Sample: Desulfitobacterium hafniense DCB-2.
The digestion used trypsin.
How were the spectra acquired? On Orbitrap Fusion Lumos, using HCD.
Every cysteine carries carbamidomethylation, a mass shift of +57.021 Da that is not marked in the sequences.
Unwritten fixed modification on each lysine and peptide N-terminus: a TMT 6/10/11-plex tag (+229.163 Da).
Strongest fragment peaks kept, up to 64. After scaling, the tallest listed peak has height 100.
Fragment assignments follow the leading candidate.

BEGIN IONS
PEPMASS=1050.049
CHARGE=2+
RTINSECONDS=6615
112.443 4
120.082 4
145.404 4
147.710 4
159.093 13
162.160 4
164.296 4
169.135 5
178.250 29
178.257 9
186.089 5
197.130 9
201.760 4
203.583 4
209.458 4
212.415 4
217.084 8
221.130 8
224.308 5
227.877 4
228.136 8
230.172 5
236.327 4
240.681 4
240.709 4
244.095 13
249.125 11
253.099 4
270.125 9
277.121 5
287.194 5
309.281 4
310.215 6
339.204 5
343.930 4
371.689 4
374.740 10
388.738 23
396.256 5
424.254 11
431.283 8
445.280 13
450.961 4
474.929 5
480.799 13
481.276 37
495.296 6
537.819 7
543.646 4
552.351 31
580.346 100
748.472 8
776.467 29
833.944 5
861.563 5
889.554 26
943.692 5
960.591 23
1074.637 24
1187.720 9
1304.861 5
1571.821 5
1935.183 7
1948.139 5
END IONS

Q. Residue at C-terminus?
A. S = serine.

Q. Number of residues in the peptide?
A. Length: 17 residues.

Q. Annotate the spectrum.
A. b4+ = 580.346, b3+ = 481.276, a4+ = 552.351, b6+ = 776.467, b7+ = 889.554, b9+ = 1074.637, b8+ = 960.591, W immonium = 159.093, int(NE) = 244.095, b8++ = 480.799, b2+ = 424.254, int(TF) = 249.125, b10+ = 1187.720, int(VP) = 197.130, a6+ = 748.472, int(NL) = 228.136, y2-H2O+ = 217.084, int(TF-CO) = 221.130, b9++ = 537.819, int(PVI) = 310.215, int(PVIAN) = 495.296, a7+ = 861.563, int(AN) = 186.089, int(FE) = 277.121, b1+ = 287.194, a2+ = 396.256, intact tag = 230.172, int(VP-CO) = 169.135, F immonium = 120.082

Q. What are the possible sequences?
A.
1. GHGVPVIANLNEWTFES (99%)

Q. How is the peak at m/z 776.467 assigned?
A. Peak at m/z 776.467, assigned b6+: the first 6 residues (GHGVPV), charge 1+.

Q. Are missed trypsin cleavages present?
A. There are none.